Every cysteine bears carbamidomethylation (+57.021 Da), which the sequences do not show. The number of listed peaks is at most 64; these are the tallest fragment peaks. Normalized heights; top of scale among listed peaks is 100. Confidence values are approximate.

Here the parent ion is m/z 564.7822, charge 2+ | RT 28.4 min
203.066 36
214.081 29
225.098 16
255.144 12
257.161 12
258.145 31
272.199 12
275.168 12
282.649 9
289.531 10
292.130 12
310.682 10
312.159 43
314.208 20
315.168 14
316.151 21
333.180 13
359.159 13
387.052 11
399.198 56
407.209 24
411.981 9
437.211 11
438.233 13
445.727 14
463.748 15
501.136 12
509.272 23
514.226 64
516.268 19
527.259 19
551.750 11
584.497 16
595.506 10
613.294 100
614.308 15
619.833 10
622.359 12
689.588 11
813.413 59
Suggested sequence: SDLK[Lactyl]VDSGVH (prob. 90%)
Mods: lactylation on K4
Protein: Histone deacetylase complex subunit SAP30 (SAP30, O75446)
Protein positions: 211-220
Matched peaks: y6 613.294, y5 514.226, y7 813.413, y4 399.198, b2 203.066, y7(2+) 407.209, b3 316.151, int. LK[Lactyl] 314.208, b4 516.268, y8(2+) 463.748, int. VDSG 359.159, y2 255.144

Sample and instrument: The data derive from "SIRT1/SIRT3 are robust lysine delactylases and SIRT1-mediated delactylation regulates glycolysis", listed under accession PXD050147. The material is from Homo sapiens. The study asks whether the sirtuins SIRT1 and SIRT3 remove lysine lactylation (Kla) and which proteins they target. Proteins from wild-type, SIRT1 knockout and SIRT3 knockout HepG2 cells were digested, and lactylated or acetylated peptides were enriched with pan-specific antibodies and quantified. Recorded for this sample: strain: HepG2; material: cells; health: hepatoblastoma; genotype: SIRT1 knockout; extract: lysine lactylation peptide enrichment (pan anti-Kla). Cleavage enzyme: trypsin. Spectra from Q Exactive HF, fragmentation method HCD.